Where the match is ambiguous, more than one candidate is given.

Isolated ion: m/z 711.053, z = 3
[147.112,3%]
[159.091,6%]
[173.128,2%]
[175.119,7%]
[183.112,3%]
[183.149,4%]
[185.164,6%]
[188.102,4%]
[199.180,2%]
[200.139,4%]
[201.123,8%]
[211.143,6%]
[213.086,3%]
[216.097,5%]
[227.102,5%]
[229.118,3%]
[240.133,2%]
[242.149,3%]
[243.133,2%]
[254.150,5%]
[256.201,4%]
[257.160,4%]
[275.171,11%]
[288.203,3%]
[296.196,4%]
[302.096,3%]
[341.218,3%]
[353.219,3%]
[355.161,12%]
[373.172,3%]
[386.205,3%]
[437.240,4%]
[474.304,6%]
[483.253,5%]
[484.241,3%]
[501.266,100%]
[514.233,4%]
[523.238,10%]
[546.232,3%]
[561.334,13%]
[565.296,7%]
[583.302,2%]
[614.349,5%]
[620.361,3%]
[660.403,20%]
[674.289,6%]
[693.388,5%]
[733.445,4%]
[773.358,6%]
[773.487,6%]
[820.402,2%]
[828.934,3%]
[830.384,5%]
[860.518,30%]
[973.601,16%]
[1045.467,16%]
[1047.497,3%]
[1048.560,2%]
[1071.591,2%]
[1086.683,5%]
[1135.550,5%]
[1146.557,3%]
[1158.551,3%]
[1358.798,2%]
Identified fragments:
  175.119 y(1)
  288.203 y(2)
  474.304 y(4)
  561.334 y(5)
  660.403 y(6)
  773.487 y(7)
  860.518 y(8)
  973.601 y(9)
  1086.683 y(10)
  1358.798 y(13)
  216.097 b(2)
  546.232 b(5)
  674.289 b(6)
  773.358 b(7)
  1045.467 b(10)
  1158.551 b(11)
  188.102 a(2)
  386.205 int SNAL
  159.091 imm(W)
Proposed peptides: {"[Carbamidomethyl]-SASGWQVSNALISLVSSVLR": "likely"}
Neutral mass: 2130.137 Da

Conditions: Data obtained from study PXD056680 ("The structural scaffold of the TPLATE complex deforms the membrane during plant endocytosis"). Taxon: Arabidopsis thaliana. The digest was prepared with trypsin.